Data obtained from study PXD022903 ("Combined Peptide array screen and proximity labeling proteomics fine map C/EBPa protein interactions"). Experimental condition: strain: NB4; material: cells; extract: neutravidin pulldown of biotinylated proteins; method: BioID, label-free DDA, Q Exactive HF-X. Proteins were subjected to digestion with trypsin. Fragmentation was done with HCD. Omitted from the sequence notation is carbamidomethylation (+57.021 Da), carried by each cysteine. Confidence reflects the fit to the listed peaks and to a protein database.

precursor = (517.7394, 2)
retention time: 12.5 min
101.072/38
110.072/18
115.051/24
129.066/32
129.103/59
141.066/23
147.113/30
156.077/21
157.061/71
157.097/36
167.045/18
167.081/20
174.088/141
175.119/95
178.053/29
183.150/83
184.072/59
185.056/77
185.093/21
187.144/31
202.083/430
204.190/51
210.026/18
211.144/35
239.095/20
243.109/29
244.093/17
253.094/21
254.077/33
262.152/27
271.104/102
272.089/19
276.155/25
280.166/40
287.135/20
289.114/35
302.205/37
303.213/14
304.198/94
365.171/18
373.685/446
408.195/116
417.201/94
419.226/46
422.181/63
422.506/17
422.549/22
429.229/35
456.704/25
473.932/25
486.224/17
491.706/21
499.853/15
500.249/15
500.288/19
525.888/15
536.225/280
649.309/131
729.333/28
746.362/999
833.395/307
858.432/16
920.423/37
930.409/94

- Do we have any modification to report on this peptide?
  No reportable modification.

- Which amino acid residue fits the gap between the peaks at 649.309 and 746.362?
  The gap equals 97.053 and corresponds to proline (P), which has a residue mass of 97.053.

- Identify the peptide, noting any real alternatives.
  NSSPINCSR
Posterior probability: 99%

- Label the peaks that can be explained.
  746.362 (y6) | 373.685 (y6++) | 202.083 (b2) | 833.395 (y7) | 536.225 (y4) | 174.088 (a2) | 649.309 (y5) | 408.195 (y7-H2O++) | 271.104 (b3-H2O) | 175.119 (y1) | 417.201 (y7++) | 183.150 (PI-CO internal) | 185.056 (b2-NH3) | 422.181 (y3) | 184.072 (b2-H2O) | 920.423 (y8) | 157.097 (SP-CO internal) | 289.114 (b3) | 211.144 (PI internal) | 729.333 (y6-NH3) | 262.152 (y2) | 185.093 (SP internal) | 167.081 (SP-H2O internal) | 272.089 (b3-NH3) | 365.171 (y6-NH3++)

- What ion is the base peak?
  What appears at m/z 746.362 is y6, namely the last 6 residues (PINCSR), charge 1+.

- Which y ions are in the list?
  y1, y2, y3, y4, y5, y6, y7 and y8.

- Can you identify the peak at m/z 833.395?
  For m/z 833.395, the assignment is y7: the last 7 residues (SPINCSR), charge 1+.